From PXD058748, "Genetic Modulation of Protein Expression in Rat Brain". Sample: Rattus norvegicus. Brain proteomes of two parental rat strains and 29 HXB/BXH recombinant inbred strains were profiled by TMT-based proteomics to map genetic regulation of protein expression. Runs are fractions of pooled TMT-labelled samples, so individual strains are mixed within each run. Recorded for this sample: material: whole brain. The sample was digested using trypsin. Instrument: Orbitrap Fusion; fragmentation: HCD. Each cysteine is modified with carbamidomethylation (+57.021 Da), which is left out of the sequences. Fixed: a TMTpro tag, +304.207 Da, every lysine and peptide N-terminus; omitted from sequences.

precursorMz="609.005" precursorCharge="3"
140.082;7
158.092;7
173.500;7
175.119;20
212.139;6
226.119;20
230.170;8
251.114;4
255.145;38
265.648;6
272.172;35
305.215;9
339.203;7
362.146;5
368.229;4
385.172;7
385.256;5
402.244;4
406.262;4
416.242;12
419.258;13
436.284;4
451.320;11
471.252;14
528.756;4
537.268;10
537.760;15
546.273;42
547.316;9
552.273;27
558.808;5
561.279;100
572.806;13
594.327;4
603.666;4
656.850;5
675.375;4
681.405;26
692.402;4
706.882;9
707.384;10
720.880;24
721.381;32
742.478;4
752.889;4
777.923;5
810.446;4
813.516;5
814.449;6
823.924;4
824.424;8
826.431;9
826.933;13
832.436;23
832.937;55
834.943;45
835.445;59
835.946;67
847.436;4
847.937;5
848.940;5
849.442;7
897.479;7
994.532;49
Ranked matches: {"NQQRPSEAPQIPR": 0.99}
Modified residues: only the fixed ones
Elemental formula: C71[13C]7H130N24[15N]2O24
Calculated monoisotopic mass: 1823.9927 Da
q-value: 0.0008
Protein match: Ras and Rab interactor 1 (Rin1, P97680)
Residues: 192-204
Peak annotations: y1 175.119 | y2 272.172 | y3 385.256 | y6 681.405 | y7 810.446 | y8 897.479 | y9 994.532 | b1 419.258 | b2 547.316 | b3 675.375 | b4++ 416.242 | b7++ 572.806 | b9++ 656.850 | b10++ 720.880 | y1-NH3 158.092 | y2-NH3 255.145 | y3-NH3 368.229 | b4-NH3 814.449 | int(PQI) 339.203 | int(PSEA) 385.172 | cleaved tag 305.215 | b10++ iso1 721.381